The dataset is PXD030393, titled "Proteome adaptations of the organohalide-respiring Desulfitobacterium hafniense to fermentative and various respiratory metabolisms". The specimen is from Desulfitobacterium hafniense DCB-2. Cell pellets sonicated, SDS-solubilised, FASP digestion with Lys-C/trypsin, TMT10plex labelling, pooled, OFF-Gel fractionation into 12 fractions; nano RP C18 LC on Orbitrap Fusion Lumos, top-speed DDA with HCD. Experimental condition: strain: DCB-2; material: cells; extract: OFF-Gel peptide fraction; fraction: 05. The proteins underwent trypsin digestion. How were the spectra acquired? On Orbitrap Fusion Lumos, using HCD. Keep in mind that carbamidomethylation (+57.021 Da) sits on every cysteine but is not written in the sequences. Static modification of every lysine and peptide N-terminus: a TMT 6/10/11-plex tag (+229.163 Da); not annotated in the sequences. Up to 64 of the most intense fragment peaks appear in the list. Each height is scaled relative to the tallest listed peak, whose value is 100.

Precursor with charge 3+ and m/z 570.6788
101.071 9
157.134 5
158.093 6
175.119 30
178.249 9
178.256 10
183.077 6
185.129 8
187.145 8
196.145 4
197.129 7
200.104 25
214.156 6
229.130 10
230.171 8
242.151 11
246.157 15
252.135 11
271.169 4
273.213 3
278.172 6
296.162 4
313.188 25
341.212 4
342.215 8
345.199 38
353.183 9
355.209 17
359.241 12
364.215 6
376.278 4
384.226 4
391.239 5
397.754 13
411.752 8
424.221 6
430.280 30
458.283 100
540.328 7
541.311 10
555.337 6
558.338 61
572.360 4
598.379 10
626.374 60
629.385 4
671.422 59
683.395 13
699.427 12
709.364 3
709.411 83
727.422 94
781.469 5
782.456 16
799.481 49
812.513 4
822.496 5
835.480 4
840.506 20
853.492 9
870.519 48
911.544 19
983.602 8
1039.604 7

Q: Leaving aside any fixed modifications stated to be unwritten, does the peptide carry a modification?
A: No, nothing to report.

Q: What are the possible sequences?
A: DIPATLAQIQALAR (very high)

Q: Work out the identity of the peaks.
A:
ion	m/z
imm. Q	101.071
internal-LA-CO	157.134
y1-NH3	158.093
y1	175.119
internal-LA	185.129
internal-AQ	200.104
internal-QI-CO	214.156
y2-NH3	229.130
intact tag	230.171
internal-QI	242.151
y2	246.157
internal-LAQ	313.188
y3-NH3	342.215
b1	345.199
y3	359.241
internal-QALA	384.226
y4	430.280
b2	458.283
y5-NH3	541.311
b3	555.337
y5	558.338
a4	598.379
b4	626.374
y6	671.422
a5	699.427
b5-H2O	709.411
b5	727.422
y7-NH3	782.456
y7	799.481
a6	812.513
b6-H2O	822.496
b6	840.506
y8-NH3	853.492
y8	870.519
b7	911.544
y9	983.602
b8	1039.604

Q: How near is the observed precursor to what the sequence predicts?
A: Since the calculated m/z is 570.6752, the error works out to +6.3 ppm.

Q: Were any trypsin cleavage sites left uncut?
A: It has none.

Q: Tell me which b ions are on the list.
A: b1, b2, b3, b4, b5, b6, b7 and b8.